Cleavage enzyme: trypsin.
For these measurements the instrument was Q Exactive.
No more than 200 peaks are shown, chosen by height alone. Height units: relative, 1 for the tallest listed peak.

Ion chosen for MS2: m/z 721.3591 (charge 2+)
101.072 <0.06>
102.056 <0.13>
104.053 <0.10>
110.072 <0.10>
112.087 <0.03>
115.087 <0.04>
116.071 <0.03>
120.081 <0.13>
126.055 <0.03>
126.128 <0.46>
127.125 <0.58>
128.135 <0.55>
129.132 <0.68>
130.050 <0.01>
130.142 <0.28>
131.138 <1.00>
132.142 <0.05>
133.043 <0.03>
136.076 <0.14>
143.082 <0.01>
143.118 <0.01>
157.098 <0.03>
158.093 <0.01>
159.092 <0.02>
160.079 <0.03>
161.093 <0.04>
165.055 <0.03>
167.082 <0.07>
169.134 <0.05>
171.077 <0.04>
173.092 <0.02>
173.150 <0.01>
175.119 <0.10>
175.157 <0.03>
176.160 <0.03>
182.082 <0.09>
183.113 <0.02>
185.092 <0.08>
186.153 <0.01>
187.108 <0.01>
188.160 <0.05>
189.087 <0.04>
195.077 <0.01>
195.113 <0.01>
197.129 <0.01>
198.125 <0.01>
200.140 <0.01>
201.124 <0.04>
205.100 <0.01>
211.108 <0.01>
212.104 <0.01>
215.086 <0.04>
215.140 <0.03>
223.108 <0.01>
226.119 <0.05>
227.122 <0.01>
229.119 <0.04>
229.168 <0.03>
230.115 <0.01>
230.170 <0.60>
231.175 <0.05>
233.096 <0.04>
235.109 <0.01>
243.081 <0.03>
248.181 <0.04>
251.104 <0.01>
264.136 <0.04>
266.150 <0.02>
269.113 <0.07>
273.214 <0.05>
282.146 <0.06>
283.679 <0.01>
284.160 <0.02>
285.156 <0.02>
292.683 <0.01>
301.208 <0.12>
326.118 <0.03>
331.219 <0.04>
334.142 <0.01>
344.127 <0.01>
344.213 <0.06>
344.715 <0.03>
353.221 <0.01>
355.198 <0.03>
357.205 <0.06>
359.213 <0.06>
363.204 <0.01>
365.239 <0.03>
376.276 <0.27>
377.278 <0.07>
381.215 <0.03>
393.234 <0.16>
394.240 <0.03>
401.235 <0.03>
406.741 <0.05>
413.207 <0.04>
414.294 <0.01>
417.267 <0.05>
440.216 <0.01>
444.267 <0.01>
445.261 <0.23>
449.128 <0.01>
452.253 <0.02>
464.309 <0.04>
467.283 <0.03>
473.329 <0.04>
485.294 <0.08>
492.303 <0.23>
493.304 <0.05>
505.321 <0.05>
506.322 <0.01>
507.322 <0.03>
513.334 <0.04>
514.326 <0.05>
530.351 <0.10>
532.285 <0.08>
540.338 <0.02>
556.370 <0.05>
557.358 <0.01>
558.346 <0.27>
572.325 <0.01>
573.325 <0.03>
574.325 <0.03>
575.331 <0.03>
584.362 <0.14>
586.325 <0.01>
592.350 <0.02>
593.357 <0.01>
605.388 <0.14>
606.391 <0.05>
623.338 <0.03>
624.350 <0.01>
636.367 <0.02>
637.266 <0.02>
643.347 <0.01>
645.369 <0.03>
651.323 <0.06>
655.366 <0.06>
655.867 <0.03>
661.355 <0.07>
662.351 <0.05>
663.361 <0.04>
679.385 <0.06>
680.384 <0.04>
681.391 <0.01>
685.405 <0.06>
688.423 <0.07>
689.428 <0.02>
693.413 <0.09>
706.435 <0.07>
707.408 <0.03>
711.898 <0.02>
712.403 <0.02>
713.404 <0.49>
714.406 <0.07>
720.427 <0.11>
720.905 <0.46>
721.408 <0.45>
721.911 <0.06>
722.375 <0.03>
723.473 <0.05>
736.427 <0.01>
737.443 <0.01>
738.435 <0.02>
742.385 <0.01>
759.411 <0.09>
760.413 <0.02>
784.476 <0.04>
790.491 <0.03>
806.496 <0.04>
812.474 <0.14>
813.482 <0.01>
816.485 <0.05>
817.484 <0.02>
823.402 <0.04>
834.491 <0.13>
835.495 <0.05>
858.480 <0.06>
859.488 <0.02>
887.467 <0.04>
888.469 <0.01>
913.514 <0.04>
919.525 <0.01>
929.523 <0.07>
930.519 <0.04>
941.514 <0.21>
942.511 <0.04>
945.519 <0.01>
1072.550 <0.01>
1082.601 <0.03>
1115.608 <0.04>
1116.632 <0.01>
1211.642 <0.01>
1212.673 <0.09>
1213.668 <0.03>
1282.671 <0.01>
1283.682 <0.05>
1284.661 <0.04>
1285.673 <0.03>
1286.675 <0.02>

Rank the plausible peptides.
(+229.16)-APSVEVEMTSY
Est. probability: 99%

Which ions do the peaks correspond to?
immonium E	102.056
immonium M	104.053
tag reporter	126.128
tag reporter	127.125
tag reporter	128.135
tag reporter	129.132
tag reporter	130.142
tag reporter	131.138
tag reporter M+1	132.142
immonium Y	136.076
y1	182.082
whole tag	230.170
whole tag M+1	231.175
y2-H2O	251.104
int(PSV-H2O)	266.150
y2	269.113
a1	273.214
int(PSV)	284.160
b1	301.208
b3-H2O	467.283
b3	485.294
a4	556.370
b4	584.362
a5	685.405
b5	713.404
b5 M+1	714.406
a6	784.476
b6	812.474
b6 M+1	813.482
b7	941.514
b7 M+1	942.511
b8	1072.550

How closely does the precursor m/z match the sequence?
Theory gives m/z 721.3577; the error is then +1.9 ppm.

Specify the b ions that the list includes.
b1, b3, b4, b5, b6, b7 and b8.

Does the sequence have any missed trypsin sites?
No missed sites.